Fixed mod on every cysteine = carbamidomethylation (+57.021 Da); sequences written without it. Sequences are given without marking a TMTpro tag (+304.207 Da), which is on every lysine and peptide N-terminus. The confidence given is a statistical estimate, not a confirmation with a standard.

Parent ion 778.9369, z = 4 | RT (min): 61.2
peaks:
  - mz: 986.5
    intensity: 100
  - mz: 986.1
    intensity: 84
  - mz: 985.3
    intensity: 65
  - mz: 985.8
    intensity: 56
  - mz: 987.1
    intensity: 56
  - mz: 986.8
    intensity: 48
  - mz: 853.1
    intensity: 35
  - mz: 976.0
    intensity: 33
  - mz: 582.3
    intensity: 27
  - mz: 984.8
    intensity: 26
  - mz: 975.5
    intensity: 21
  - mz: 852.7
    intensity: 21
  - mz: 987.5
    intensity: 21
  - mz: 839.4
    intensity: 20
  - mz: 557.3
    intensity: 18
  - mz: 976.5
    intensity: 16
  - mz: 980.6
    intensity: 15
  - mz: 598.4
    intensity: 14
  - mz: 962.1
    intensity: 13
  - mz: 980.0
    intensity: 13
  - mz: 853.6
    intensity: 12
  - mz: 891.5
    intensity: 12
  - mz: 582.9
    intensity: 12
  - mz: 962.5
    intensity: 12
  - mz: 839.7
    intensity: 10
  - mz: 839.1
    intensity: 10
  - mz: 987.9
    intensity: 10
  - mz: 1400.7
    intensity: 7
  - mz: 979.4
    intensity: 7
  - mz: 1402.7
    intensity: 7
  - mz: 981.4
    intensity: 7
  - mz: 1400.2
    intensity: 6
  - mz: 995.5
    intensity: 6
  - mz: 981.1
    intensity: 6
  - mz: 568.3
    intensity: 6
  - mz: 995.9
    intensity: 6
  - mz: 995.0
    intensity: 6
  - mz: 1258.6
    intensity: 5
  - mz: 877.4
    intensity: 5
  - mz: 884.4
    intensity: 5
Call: HDSSKPVSPLRPGYVGNDFK
Certainty: probable, 90%
PTMs: only the fixed ones
Monoisotopic mass: 3111.7287 Da
Mass error: -3.3 ppm
Explained intensity: 20%
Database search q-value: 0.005
From protein: Isochorismatase (KY5_4524c, A0A291QD41)
Position in protein: 55-74
Organism: Streptomyces formicae
Order not fixed by the main ion series: S3-K5, P6-V7, S8-V15, G16-D18, F19-K20
Peak labels: b2 = 557.3, b5²⁺ = 582.3, y2 = 598.4, b18³⁺ = 839.4, y18³⁺ = 853.1, y13²⁺ = 877.4, y5 = 884.4, y19³⁺ = 891.5, y15²⁺ = 976.0, b18²⁺ = 1258.6

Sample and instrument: Source organism: Streptomyces formicae. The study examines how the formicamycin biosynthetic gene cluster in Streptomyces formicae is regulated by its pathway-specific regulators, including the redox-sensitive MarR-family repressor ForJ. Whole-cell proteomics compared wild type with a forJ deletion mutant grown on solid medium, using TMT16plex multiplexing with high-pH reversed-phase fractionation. The sample: material: whole-cell biomass; medium: SFM agar; time: 5 days growth. Digestion was done with trypsin. MS/MS on Orbitrap Eclipse, fragmentation by CID. MS2 resolution: low (0.5 m/z tolerance).